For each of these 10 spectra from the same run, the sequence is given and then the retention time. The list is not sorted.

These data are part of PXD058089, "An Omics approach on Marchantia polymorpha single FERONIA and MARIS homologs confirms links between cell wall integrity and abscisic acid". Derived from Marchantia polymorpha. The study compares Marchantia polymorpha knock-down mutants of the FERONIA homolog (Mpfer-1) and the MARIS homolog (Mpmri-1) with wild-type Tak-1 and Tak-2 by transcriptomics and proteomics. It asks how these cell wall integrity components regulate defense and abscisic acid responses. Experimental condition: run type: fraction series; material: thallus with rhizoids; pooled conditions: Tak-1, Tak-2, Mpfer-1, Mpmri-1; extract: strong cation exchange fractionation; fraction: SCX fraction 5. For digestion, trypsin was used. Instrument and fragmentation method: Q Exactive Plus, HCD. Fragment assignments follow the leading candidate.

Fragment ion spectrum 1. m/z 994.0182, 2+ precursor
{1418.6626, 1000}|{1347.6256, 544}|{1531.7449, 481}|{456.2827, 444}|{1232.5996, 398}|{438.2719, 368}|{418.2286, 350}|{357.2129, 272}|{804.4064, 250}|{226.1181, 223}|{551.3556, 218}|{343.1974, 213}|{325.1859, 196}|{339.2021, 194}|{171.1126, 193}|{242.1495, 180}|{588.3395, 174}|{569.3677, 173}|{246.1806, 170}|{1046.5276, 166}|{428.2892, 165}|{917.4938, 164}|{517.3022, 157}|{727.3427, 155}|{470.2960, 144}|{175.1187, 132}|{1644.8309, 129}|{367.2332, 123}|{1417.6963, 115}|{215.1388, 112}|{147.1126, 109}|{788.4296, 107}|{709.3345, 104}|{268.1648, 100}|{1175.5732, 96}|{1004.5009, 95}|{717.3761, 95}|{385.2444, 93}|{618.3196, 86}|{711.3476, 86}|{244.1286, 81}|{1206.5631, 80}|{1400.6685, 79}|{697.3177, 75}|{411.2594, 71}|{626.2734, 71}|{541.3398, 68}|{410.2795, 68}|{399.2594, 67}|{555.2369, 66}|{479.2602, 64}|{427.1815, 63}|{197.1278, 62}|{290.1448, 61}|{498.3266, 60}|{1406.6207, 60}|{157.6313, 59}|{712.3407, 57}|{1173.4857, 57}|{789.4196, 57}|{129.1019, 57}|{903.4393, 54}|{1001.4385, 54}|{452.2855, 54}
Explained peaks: 147.1126 -> y1, 246.1806 -> y2, 418.2286 -> y4, 517.3022 -> y5, 588.3395 -> y6, 717.3761 -> y7, 804.4064 -> y8, 917.4938 -> y9, 1046.5276 -> y10, 1175.5732 -> y11, 1232.5996 -> y12, 1347.6256 -> y13, 1418.6626 -> y14, 1531.7449 -> y15, 1644.8309 -> y16, 171.1126 -> b2, 242.1495 -> b3, 343.1974 -> b4, 456.2827 -> b5, 569.3677 -> b6, 129.1019 -> y1-H2O, 325.1859 -> b4-H2O, 438.2719 -> b5-H2O, 551.3556 -> b6-H2O, 428.2892 -> a5, 197.1278 -> internal TL-H2O, 215.1388 -> internal TL, 226.1181 -> internal AAT-H2O, 244.1286 -> internal AAT, 357.2129 -> internal AATL, 399.2594 -> internal ATLI
Match: VAATLIADGEELSEAVGDVK - 99%
RT: 89.8 min

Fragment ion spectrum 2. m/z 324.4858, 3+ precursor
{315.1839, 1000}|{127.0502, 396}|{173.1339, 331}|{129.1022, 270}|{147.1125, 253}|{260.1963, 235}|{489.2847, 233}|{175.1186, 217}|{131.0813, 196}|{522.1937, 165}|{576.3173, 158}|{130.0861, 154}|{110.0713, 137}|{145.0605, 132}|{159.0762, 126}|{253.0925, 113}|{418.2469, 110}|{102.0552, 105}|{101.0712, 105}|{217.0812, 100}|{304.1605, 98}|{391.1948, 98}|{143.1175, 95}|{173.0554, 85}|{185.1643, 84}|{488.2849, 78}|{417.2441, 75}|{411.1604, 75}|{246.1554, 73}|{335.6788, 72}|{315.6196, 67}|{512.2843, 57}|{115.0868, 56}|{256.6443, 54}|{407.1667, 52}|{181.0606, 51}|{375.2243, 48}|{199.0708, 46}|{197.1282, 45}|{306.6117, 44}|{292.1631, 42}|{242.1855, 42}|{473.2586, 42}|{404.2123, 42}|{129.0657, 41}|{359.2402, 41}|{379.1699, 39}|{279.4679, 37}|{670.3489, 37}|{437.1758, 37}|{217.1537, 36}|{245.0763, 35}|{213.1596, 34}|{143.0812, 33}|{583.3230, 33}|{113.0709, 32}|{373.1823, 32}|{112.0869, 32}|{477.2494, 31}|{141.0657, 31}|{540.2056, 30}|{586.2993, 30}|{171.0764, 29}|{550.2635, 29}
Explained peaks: 147.1125 -> y1, 260.1963 -> y2, 375.2243 -> y3, 512.2843 -> y4, 256.6443 -> y4(2+), 583.3230 -> y5, 292.1631 -> y5(2+), 670.3489 -> y6, 335.6788 -> y6(2+), 173.0554 -> b2, 129.1022 -> y1-H2O, 130.0861 -> y1-NH3, 242.1855 -> y2-H2O, 391.1948 -> y7-H2O(2+), 145.0605 -> a2, 411.1604 -> internal SAHD, 102.0552 -> immonium E, 110.0713 -> immonium H
Match: GDESAHDLK - 99%
RT: 5.8 min

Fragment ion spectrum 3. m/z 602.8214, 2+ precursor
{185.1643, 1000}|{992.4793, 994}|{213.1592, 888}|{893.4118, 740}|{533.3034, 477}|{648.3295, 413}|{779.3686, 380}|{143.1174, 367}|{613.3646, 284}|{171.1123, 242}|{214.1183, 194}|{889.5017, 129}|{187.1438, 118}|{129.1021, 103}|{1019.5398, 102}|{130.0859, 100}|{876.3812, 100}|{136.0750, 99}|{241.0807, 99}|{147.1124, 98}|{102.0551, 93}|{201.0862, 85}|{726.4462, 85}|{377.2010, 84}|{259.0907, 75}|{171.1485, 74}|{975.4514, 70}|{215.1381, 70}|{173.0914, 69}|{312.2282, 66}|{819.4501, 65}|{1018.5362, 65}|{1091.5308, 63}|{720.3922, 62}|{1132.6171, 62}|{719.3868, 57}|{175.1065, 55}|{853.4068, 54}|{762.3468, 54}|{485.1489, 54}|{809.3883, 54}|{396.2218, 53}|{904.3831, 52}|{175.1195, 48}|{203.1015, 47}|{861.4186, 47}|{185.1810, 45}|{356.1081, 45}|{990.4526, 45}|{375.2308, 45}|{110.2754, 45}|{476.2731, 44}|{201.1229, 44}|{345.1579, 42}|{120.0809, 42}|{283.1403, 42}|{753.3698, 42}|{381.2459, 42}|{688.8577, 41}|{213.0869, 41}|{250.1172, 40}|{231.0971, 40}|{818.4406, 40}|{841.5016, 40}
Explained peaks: 175.1195 -> y1, 375.2308 -> y3, 533.3034 -> y5, 648.3295 -> y6, 779.3686 -> y7, 893.4118 -> y8, 992.4793 -> y9, 213.1592 -> b2, 312.2282 -> b3, 762.3468 -> y7-NH3, 876.3812 -> y8-NH3, 975.4514 -> y9-NH3, 185.1643 -> a2, 201.1229 -> internal TV, 214.1183 -> internal VN, 345.1579 -> internal VNM
Match: LVVNMDGTVTR - 99%
Probably mixed in: VAEEEDLEAVDKVTEK, charge 3, m/z 601.97; its peaks: 147.1124 -> y1, 171.1123 -> b2, 377.2010 -> y3, 476.2731 -> y4, 719.3868 -> y6, 889.5017 -> y8, 1018.5362 -> y9
RT: 61.1 min

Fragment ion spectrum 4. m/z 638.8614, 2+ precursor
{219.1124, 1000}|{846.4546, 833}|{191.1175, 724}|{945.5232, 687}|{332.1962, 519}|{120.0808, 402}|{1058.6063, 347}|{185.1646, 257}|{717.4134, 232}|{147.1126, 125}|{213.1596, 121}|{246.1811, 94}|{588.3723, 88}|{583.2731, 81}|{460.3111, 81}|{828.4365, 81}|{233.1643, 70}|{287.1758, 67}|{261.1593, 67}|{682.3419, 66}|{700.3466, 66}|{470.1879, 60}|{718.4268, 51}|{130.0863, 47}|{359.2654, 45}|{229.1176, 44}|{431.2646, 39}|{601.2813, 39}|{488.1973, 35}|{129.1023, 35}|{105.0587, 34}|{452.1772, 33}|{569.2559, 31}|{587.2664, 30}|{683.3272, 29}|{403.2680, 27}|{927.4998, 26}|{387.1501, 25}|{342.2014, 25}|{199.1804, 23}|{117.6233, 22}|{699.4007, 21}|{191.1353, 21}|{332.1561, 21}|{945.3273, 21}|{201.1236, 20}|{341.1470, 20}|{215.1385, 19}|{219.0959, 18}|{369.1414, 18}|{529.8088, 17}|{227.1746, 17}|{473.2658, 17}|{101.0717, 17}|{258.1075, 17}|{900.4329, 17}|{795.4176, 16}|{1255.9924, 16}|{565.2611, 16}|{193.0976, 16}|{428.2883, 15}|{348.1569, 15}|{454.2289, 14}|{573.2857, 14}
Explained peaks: 147.1126 -> y1, 246.1811 -> y2, 359.2654 -> y3, 460.3111 -> y4, 588.3723 -> y5, 717.4134 -> y6, 846.4546 -> y7, 945.5232 -> y8, 473.2658 -> y8(2+), 1058.6063 -> y9, 529.8088 -> y9(2+), 219.1124 -> b2, 332.1962 -> b3, 431.2646 -> b4, 129.1023 -> y1-H2O, 130.0863 -> y1-NH3, 699.4007 -> y6-H2O, 191.1175 -> a2, 403.2680 -> a4, 185.1646 -> internal LV-CO, 201.1236 -> internal VE-CO, 213.1596 -> internal LV, 215.1385 -> internal TI, 229.1176 -> internal VE, 233.1643 -> internal FL-CO, 258.1075 -> internal EQ, 261.1593 -> internal FL, 342.2014 -> internal LVE, 369.1414 -> internal EEQ-H2O, 387.1501 -> internal EEQ, 488.1973 -> internal EEQT, 101.0717 -> immonium Q, 120.0808 -> immonium F
Match: AFLVEEQTIVK - 99%
RT: 74.5 min

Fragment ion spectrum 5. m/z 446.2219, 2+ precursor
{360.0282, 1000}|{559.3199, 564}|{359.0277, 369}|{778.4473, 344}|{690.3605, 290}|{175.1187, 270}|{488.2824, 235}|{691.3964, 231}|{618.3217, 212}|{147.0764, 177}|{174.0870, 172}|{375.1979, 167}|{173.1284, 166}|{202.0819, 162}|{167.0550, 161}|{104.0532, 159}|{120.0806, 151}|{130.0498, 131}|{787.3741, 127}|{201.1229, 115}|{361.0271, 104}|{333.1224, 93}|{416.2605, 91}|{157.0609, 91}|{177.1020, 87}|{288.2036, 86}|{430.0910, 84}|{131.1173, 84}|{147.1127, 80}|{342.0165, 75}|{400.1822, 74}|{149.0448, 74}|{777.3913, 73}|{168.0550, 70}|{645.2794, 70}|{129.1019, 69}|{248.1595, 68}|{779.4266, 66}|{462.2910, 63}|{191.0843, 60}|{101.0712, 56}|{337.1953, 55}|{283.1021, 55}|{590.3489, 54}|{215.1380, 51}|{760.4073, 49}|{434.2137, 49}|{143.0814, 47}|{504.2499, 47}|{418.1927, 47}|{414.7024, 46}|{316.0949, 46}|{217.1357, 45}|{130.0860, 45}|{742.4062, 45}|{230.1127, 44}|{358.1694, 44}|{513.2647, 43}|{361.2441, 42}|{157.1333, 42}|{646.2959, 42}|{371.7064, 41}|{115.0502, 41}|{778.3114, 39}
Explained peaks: 175.1187 -> y1, 375.1979 -> y3, 488.2824 -> y4, 559.3199 -> y5, 690.3605 -> y6, 777.3913 -> y7, 202.0819 -> b2, 333.1224 -> b3, 358.1694 -> y3-NH3, 316.0949 -> b3-NH3, 174.0870 -> a2, 104.0532 -> immonium M
Match: NSMAIAER - 99%
Probably mixed in: ISTQTITK, charge 2, m/z 446.26; its peaks: 147.1127 -> y1, 201.1229 -> b2, 248.1595 -> y2, 361.2441 -> y3, 462.2910 -> y4, 590.3489 -> y5, 691.3964 -> y6
RT: 25.2 min

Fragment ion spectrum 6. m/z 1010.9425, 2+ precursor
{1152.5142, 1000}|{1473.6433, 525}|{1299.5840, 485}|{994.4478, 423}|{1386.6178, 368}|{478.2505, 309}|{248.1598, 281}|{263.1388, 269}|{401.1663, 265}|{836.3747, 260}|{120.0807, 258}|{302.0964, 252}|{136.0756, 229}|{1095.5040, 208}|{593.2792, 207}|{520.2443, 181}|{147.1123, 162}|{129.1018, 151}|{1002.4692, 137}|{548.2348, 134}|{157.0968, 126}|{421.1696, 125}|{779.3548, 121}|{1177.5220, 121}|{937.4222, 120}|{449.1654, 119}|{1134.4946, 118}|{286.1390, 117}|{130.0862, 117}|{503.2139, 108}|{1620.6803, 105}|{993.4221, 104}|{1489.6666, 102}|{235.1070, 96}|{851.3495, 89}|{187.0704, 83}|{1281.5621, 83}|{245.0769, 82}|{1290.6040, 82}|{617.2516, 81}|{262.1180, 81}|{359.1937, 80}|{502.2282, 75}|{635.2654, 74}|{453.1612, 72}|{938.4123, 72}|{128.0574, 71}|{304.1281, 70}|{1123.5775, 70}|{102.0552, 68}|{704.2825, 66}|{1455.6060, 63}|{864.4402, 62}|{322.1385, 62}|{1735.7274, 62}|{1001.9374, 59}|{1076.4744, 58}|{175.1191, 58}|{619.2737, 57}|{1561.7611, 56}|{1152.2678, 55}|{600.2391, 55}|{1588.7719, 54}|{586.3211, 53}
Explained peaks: 147.1123 -> y1, 248.1598 -> y2, 478.2505 -> y4, 593.2792 -> y5, 779.3548 -> y6, 836.3747 -> y7, 937.4222 -> y8, 994.4478 -> y9, 1095.5040 -> y10, 1152.5142 -> y11, 1299.5840 -> y12, 1386.6178 -> y13, 1473.6433 -> y14, 1735.7274 -> y16, 157.0968 -> b2, 286.1390 -> b3, 401.1663 -> b4, 548.2348 -> b5, 635.2654 -> b6, 130.0862 -> y1-NH3, 359.1937 -> y3-H2O, 1134.4946 -> y11-H2O, 1281.5621 -> y12-H2O, 617.2516 -> b6-H2O, 704.2825 -> b7-H2O, 851.3495 -> b8-H2O, 129.1018 -> a2, 1001.9374 -> prec-H2O(2+), 187.0704 -> internal GE, 235.1070 -> internal FS, 245.0769 -> internal ED, 302.0964 -> internal GED, 304.1281 -> internal FSS-H2O, 322.1385 -> internal FSS, 449.1654 -> internal GEDF, 102.0552 -> immonium E, 120.0807 -> immonium F
Match: VGEDFSSFGTGTGWDTETK - 99%
RT: 80.1 min

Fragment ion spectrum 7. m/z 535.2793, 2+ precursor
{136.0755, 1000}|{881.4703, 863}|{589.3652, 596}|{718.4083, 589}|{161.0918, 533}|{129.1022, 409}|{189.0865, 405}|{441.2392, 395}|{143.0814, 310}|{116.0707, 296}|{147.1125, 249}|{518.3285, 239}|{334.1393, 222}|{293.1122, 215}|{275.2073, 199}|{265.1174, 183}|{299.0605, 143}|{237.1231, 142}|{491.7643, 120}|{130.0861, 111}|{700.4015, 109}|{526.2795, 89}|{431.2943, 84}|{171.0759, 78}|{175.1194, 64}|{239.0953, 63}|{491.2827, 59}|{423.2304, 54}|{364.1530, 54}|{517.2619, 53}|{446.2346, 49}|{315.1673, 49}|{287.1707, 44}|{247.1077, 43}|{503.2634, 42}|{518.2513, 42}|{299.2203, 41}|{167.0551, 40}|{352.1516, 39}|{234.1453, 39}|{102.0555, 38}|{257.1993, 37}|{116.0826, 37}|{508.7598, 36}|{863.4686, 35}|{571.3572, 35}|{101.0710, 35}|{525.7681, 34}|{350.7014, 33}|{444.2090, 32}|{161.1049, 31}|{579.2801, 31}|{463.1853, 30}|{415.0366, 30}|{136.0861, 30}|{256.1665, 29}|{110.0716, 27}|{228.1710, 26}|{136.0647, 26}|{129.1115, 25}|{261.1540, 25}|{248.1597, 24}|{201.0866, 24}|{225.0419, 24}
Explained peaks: 147.1125 -> y1, 275.2073 -> y2, 431.2943 -> y4, 518.3285 -> y5, 589.3652 -> y6, 718.4083 -> y7, 881.4703 -> y8, 441.2392 -> y8(2+), 491.7643 -> y9(2+), 189.0865 -> b2, 352.1516 -> b3, 129.1022 -> y1-H2O, 130.0861 -> y1-NH3, 571.3572 -> y6-H2O, 700.4015 -> y7-H2O, 350.7014 -> y7-H2O(2+), 863.4686 -> y8-H2O, 171.0759 -> b2-H2O, 334.1393 -> b3-H2O, 463.1853 -> b4-H2O, 161.0918 -> a2, 201.0866 -> internal EA, 228.1710 -> internal VK, 237.1231 -> internal TY-CO, 247.1077 -> internal TY-H2O, 265.1174 -> internal TY, 293.1122 -> internal YE, 315.1673 -> internal ASGV, 102.0555 -> immonium E, 136.0755 -> immonium Y
Match: STYEASGVKK - 99%
RT: 9.0 min

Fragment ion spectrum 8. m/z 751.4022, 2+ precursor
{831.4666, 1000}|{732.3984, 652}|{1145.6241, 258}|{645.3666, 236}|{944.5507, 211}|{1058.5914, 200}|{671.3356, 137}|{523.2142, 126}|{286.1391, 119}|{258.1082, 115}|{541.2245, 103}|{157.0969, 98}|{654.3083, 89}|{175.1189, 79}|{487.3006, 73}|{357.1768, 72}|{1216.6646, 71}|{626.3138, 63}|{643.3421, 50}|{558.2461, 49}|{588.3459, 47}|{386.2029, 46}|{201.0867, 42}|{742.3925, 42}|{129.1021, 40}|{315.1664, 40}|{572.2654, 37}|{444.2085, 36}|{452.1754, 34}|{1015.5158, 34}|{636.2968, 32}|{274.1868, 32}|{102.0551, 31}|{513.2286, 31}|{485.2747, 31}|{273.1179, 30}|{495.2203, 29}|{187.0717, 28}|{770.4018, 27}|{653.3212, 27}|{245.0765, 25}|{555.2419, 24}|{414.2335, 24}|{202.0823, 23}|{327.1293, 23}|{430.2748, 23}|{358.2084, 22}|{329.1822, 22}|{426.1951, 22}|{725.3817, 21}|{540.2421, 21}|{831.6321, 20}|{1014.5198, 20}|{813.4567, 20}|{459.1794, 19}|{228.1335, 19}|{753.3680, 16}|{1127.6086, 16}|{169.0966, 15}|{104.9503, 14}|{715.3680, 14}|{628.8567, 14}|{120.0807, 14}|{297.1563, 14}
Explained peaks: 175.1189 -> y1, 274.1868 -> y2, 430.2748 -> y4, 487.3006 -> y5, 588.3459 -> y6, 645.3666 -> y7, 732.3984 -> y8, 831.4666 -> y9, 944.5507 -> y10, 1058.5914 -> y11, 1145.6241 -> y12, 1216.6646 -> y13, 157.0969 -> b2, 286.1391 -> b3, 357.1768 -> b4, 444.2085 -> b5, 558.2461 -> b6, 671.3356 -> b7, 770.4018 -> b8, 715.3680 -> y8-NH3, 813.4567 -> y9-H2O, 1127.6086 -> y12-H2O, 426.1951 -> b5-H2O, 540.2421 -> b6-H2O, 541.2245 -> b6-NH3, 653.3212 -> b7-H2O, 654.3083 -> b7-NH3, 129.1021 -> a2, 329.1822 -> a4, 643.3421 -> a7, 742.3925 -> prec-H2O(2+), 187.0717 -> internal GE, 201.0867 -> internal EA, 202.0823 -> internal SN, 228.1335 -> internal NI, 258.1082 -> internal GEA, 273.1179 -> internal ASN, 297.1563 -> internal SNI-H2O, 315.1664 -> internal SNI, 386.2029 -> internal ASNI, 414.2335 -> internal SNIV, 102.0551 -> immonium E
Match: VGEASNIVSGTGGVVR - 99%
RT: 54.8 min

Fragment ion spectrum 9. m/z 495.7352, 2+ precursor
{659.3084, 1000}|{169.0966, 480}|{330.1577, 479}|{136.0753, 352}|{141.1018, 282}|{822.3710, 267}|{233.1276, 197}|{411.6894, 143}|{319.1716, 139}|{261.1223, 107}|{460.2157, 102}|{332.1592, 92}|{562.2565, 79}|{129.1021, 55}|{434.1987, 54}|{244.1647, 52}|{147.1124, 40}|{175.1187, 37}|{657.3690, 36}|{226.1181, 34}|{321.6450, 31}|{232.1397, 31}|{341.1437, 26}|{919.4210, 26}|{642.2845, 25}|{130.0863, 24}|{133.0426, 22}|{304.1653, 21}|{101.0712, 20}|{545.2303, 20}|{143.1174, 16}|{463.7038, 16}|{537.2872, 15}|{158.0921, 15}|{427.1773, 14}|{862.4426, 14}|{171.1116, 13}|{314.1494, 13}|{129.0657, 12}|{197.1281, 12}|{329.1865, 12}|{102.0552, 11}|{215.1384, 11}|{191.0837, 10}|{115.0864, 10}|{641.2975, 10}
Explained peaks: 175.1187 -> y1, 232.1397 -> y2, 319.1716 -> y3, 434.1987 -> y4, 562.2565 -> y5, 659.3084 -> y6, 330.1577 -> y6(2+), 822.3710 -> y7, 411.6894 -> y7(2+), 919.4210 -> y8, 460.2157 -> y8(2+), 169.0966 -> b2, 332.1592 -> b3, 158.0921 -> y1-NH3, 545.2303 -> y5-NH3, 641.2975 -> y6-H2O, 642.2845 -> y6-NH3, 321.6450 -> y6-NH3(2+), 314.1494 -> b3-H2O, 141.1018 -> a2, 304.1653 -> a3, 226.1181 -> internal PQ, 233.1276 -> internal PY-CO, 261.1223 -> internal PY, 341.1437 -> internal PQD, 101.0712 -> immonium Q, 136.0753 -> immonium Y
Match: APYPQDSGR - 99%
RT: 17.2 min

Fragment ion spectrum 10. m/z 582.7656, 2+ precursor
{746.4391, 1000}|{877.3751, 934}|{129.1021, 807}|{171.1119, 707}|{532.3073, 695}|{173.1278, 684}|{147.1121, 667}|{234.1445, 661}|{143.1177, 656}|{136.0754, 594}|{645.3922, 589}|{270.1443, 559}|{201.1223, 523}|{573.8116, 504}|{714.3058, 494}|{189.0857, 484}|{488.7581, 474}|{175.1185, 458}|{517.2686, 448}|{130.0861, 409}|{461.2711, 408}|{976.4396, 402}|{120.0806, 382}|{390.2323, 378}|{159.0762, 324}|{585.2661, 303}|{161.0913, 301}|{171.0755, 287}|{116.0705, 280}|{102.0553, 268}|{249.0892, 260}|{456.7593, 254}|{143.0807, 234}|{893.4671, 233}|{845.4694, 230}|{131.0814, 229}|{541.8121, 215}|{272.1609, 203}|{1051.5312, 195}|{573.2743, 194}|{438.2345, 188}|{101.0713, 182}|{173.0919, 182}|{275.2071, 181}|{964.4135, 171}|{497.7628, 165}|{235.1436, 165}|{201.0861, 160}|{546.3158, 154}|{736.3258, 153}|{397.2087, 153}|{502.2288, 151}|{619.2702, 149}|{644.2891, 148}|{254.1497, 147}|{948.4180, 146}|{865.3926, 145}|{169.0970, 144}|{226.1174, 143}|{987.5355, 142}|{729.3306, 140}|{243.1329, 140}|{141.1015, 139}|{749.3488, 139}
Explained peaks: 147.1121 -> y1, 397.2087 -> y3, 585.2661 -> y5, 714.3058 -> y6, 877.3751 -> y7, 976.4396 -> y8, 189.0857 -> b2, 129.1021 -> y1-H2O, 130.0861 -> y1-NH3, 171.0755 -> b2-H2O, 270.1443 -> b3-H2O, 619.2702 -> b6-H2O, 161.0913 -> a2, 102.0553 -> immonium E, 136.0754 -> immonium Y
Match: STVYEGMSYK - 99%
RT: 44.0 min